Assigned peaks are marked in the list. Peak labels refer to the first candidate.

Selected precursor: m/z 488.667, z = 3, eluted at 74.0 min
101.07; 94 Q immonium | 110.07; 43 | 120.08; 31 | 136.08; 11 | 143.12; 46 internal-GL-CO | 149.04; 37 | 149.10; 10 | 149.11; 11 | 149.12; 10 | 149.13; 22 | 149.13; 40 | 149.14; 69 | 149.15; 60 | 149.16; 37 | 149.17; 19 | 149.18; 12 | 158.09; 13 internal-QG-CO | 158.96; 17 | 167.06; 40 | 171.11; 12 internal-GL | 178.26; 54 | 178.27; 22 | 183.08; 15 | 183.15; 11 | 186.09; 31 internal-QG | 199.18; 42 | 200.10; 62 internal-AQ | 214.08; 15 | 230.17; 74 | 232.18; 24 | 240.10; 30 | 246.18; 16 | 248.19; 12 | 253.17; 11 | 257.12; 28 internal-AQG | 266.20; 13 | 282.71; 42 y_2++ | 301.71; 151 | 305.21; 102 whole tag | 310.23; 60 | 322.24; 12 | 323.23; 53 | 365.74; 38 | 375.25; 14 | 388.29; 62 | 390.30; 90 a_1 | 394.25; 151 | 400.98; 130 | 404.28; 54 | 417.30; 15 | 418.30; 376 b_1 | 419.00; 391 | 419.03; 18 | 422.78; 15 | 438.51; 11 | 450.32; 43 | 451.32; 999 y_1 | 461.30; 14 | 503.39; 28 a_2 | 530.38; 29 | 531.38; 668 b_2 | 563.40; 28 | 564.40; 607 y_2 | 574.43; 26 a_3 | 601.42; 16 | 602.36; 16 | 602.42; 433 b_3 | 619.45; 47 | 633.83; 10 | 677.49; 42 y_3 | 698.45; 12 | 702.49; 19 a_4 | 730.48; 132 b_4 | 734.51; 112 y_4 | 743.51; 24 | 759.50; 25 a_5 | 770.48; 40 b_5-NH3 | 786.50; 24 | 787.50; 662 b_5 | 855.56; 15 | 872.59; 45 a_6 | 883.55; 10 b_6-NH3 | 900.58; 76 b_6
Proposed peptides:
1. (tmtpro)-LLAQGLIK(tmtpro): 98%
Modified residues: a TMTpro tag on the N-terminus and a TMTpro tag on K8
Formula: C56[13C]14H124N12[15N]4O16
Theoretical neutral mass: 1462.9732 Da
Share of listed intensity explained: 68%
Backbone bonds with an ion: 7 of 7
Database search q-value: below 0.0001
Stretches of unproven order: none

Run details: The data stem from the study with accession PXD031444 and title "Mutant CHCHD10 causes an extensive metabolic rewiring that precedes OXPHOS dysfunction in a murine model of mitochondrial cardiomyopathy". The specimen is from Mus musculus. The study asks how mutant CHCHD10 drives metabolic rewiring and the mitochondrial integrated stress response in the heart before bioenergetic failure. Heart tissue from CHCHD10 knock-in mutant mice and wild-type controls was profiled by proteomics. Recorded for this sample: material: heart. Proteins were digested with trypsin. Tandem mass spectra were obtained on Orbitrap Fusion Lumos by means of HCD fragmentation.